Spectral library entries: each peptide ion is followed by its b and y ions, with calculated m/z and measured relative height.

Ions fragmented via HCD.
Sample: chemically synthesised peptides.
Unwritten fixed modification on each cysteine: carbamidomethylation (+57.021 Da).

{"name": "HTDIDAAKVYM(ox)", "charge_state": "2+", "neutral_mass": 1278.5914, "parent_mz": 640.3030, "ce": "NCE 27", "peakList": {"166.053": [49, "y1"],"239.114": [91, "b2"],"329.117": [100, "y2"],"354.141": [20, "b3"],"426.714": [3, "b8^2"],"428.185": [19, "y3"],"476.248": [41, "b9^2"],"556.280": [18, "y4"],"557.780": [39, "b10^2"],"571.774": [2, "y10^2"],"582.252": [24, "b5"],"627.317": [12, "y5"],"653.289": [13, "b6"],"698.354": [30, "y6"],"724.326": [44, "b7"],"813.381": [27, "y7"],"852.421": [32, "b8"],"926.465": [20, "y8"],"951.489": [27, "b9"],"1041.492": [62, "y9"],"1114.553": [11, "b10"],"1142.540": [48, "y10"]}}

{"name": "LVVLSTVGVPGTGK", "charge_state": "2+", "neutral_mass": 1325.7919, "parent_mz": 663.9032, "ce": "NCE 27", "peakList": {"204.134": [3, "y2"],"213.160": [69, "b2"],"305.182": [2, "y3"],"312.228": [58, "b3"],"362.203": [2, "y4"],"425.312": [13, "b4"],"459.256": [100, "y5"],"512.344": [4, "b5"],"557.827": [3, "y12^2"],"558.325": [12, "y6"],"613.392": [4, "b6"],"615.346": [58, "y7"],"712.460": [2, "b7"],"714.414": [23, "y8"],"769.482": [3, "b8"],"815.462": [26, "y9"],"868.550": [2, "b9"],"902.494": [63, "y10"],"1015.578": [34, "y11"],"1114.647": [28, "y12"]}}

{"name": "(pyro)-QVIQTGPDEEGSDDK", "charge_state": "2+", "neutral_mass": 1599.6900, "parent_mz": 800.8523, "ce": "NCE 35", "peakList": {"147.113": [21, "y1"],"211.108": [4, "b2"],"262.140": [35, "y2"],"324.192": [33, "b3"],"377.167": [13, "y3"],"452.250": [11, "b4"],"464.199": [17, "y4"],"496.196": [21, "y9^2"],"521.220": [70, "y5"],"524.707": [3, "y10^2"],"553.298": [19, "b5"],"575.231": [4, "y11^2"],"650.263": [34, "y6"],"779.305": [32, "y7"],"894.332": [15, "y8"],"991.385": [62, "y9"],"1048.406": [100, "y10"],"1149.454": [65, "y11"]}}

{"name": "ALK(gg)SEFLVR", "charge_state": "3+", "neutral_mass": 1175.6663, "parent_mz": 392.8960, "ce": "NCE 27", "peakList": {"175.119": [26, "y1"],"185.128": [20, "b2"],"194.139": [5, "y3^2"],"214.137": [4, "b3^2"],"267.674": [7, "y4^2"],"274.187": [73, "y2"],"387.271": [100, "y3"],"427.266": [16, "b3"],"496.780": [21, "y7^2"],"514.298": [4, "b4"],"534.340": [99, "y4"],"553.322": [3, "y8^2"],"643.341": [14, "b5"],"663.382": [20, "y5"],"750.414": [41, "y6"],"790.409": [7, "b6"]}}